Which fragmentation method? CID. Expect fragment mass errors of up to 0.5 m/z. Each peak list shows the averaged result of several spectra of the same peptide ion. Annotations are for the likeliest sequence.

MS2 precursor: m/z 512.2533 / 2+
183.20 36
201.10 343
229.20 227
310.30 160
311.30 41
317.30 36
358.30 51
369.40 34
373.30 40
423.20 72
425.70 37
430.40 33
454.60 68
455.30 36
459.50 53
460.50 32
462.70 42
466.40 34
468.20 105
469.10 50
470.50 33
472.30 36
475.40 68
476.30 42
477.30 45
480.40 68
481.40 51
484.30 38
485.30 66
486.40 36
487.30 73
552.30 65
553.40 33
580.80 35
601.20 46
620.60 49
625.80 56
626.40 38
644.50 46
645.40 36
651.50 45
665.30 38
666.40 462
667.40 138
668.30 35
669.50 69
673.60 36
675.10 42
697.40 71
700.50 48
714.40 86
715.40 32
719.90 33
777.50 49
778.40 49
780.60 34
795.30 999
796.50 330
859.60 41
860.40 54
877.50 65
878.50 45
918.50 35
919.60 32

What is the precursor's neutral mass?
Applying (m/z − 1.00728) × 2 yields 1022.492 Da.

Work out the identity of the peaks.
310.30: y2 +YK
423.20: y3 +I
552.30: y4 +E
666.40: y5 +N
795.30: y6 +E
229.20: b2 +DL
358.30: b3 +E
472.30: b4 +N
601.20: b5 +E
714.40: b6 +I
877.50: b7 +Y
777.50: y6-H2O
778.40: y6-NH3
697.40: b6-NH3
860.40: b7-NH3
201.10: a2
667.40: y5 isotope
715.40: b6 isotope
878.50: b7 isotope

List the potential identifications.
{"DLENEIYK": "very strong, 99%"}